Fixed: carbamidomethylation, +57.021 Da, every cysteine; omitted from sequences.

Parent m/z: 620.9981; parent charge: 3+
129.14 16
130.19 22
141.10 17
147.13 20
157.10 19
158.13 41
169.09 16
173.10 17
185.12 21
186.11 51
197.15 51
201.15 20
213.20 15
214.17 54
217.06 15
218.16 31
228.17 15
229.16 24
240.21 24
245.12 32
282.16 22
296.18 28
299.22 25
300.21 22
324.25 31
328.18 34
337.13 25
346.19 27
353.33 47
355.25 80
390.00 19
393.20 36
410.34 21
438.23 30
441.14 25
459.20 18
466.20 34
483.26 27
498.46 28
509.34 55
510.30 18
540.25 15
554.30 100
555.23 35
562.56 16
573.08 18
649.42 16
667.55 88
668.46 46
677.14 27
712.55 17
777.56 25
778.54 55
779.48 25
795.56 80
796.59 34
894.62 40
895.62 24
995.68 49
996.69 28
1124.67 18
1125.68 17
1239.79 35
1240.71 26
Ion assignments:
129.14	y1-H2O
130.19	y1-NH3
147.13	y1
197.15	a2
201.15	y2-NH3
218.16	y2
296.18	a3
299.22	y8^3+
324.25	b3
355.25	y3
410.34	a4
438.23	b4
483.26	y4
498.46	y9^2+
509.34	b5
510.30	b5 isotope
554.30	y5
555.23	y5 isotope
649.42	y6-H2O
667.55	y6
668.46	y6 isotope
677.14	y12^2+
712.55	y13^2+
777.56	y7-H2O
795.56	y7
796.59	y7 isotope
894.62	y8
895.62	y8 isotope
995.68	y9
996.69	y9 isotope
1124.67	y10
1239.79	y11
1240.71	y11 isotope
Peptide call: [Gln->pyro-Glu]-QLVNALDETVQLAQHAK
P(correct): 99%
Calculated monoisotopic mass: 1859.9741 Da; Error: -0.9 ppm; Bond coverage: 14 of 16; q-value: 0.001; Taxon: Fusarium oxysporum; Observed mass: 1859.972 Da; Residues the ladder does not order: Q1-V3

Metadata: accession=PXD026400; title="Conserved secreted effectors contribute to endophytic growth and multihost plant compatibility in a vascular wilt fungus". The material is from Fusarium oxysporum f. sp. lycopersici 4287. Sample details: strain: 4287; extract: secreted proteins, 3 kDa cutoff concentrate, in-gel trypsin digest. The protease used was trypsin. What were the spectra measured on? LTQ Orbitrap Elite. Fragment masses are of low resolution, good to about 0.5 m/z.